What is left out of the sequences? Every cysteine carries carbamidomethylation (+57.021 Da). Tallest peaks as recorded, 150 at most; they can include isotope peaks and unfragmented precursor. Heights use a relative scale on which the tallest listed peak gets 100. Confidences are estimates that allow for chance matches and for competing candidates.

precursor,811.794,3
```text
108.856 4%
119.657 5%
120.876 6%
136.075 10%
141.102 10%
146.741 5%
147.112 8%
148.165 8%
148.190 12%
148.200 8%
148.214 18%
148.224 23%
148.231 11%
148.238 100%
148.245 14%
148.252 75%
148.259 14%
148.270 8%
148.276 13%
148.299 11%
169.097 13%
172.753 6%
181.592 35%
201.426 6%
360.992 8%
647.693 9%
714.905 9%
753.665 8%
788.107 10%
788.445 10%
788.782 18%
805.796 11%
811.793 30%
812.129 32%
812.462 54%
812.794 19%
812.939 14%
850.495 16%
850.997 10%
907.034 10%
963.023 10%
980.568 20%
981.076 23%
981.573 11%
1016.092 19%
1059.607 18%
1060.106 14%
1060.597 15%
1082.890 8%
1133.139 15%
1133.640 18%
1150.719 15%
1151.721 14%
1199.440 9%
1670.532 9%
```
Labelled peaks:
y1 147.112
y12 1150.719
y17²⁺ 850.495
y18²⁺ 907.034
y19²⁺ 980.568
y20²⁺ 1016.092
y21²⁺ 1059.607
y22²⁺ 1133.139
y23³⁺ 788.107
b2 169.097
a2 141.102
prec-H2O³⁺ 805.796
prec³⁺ 811.793
y23³⁺ 13C 788.445
y23³⁺ 13C2 788.782
prec³⁺ 13C 812.129
prec³⁺ 13C2 812.462
prec³⁺ 13C3 812.794
y17²⁺ 13C 850.997
y19²⁺ 13C 981.076
y19²⁺ 13C2 981.573
y21²⁺ 13C 1060.106
y22²⁺ 13C 1133.640
y12 13C 1151.721
Best match: APFSAFINNLAHPAAVIISPAALK (highly likely)
Elemental formula: C115H181N29O29
Calculated monoisotopic mass: 2432.3580 Da
Cleavages seen: 9 of 23
Observed mass: 2432.360 Da
Residues the ladder does not order: N8-H12, P13-L23

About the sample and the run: Peptides were produced with trypsin as the protease. Data were collected on Orbitrap Eclipse.